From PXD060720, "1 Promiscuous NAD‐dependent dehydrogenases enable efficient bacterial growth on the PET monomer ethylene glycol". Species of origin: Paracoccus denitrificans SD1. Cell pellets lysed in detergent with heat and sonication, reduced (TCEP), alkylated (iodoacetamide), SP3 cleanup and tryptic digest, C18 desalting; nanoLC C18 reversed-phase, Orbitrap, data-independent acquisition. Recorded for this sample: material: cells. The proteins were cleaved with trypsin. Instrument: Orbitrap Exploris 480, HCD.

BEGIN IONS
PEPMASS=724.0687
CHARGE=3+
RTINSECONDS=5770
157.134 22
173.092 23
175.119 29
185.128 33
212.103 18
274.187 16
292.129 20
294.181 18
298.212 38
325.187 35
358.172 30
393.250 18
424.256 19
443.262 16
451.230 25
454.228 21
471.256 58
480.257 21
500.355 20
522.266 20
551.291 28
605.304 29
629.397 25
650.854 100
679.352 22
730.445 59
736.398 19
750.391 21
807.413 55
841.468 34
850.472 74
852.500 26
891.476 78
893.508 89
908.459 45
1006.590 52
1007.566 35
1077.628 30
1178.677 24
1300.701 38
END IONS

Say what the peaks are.
int(AL-CO) at 157.134; b(2) at 173.092; y(1) at 175.119; int(AL) at 185.128; y(2) at 274.187; int(NLP) at 325.187; b(4) at 358.172; a(5) at 443.262; int(PPAGQ) at 451.230; b(5)-NH3 at 454.228; b(5) at 471.256; y(4) at 500.355; int(PPAGQA) at 522.266; y(5) at 629.397; y(6) at 730.445; b(8) at 736.398; y(16)-H2O++ at 841.468; y(16)++ at 850.472; y(7) at 893.508; y(8) at 1006.590; y(9) at 1077.628; y(10) at 1178.677

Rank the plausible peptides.
1. TAANLPPAGQATALYTELLVR	0.99